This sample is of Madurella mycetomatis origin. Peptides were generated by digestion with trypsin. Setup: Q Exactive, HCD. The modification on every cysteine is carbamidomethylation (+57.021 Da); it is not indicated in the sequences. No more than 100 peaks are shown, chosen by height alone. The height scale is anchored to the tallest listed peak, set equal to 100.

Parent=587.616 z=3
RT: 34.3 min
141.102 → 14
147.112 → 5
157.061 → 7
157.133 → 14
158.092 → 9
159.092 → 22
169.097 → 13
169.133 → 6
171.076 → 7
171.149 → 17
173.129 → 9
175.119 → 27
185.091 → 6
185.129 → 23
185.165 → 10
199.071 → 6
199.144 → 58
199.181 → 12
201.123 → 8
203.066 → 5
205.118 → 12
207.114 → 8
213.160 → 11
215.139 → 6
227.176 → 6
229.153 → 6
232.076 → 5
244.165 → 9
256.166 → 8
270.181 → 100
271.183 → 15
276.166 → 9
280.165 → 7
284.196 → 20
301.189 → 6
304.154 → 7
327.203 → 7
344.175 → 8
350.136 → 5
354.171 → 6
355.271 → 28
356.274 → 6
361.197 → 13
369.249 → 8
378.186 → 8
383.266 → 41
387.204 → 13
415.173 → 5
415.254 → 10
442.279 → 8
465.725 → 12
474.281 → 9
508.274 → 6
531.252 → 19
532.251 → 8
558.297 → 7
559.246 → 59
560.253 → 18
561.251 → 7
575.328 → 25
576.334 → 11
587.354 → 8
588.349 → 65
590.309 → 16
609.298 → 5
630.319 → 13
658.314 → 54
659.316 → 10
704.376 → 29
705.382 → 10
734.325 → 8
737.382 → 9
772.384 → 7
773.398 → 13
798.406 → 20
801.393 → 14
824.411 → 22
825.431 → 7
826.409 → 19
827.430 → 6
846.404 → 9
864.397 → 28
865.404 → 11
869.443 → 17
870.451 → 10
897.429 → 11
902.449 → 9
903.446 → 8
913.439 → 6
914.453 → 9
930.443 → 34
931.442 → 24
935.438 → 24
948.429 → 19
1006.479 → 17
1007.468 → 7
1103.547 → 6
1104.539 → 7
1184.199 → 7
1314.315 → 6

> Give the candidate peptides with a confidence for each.
SGREEVPAACETLWR - 0.99

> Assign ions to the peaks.
559.246 [b5], 658.314 [b6], 704.376 [y5], 864.397 [y6], 175.119 [y1], 575.328 [y4], 935.438 [y7], 159.092 [immonium W], 798.406 [a8], 531.252 [a5], 826.409 [b8], 560.253 [b5 isotope], 869.443 [a9], 1006.479 [y8], 630.319 [a6], 361.197 [y2], 865.404 [y6 isotope], 576.334 [y4 isotope], 897.429 [b9], 705.382 [y5 isotope], 870.451 [a9 isotope], 659.316 [b6 isotope], 474.281 [y3], 158.092 [y1-NH3], 344.175 [y2-NH3], 532.251 [a5 isotope], 378.186 [b7 2+], 558.297 [y4-NH3], 561.251 [b5 2nd isotope]

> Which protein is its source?
Nucleoporin Nup159/Nup146 N-terminal domain-containing protein (MMYC01_205794, A0A175VZF7), residues 1135 to 1149 (other genes whose proteins hold it: 1).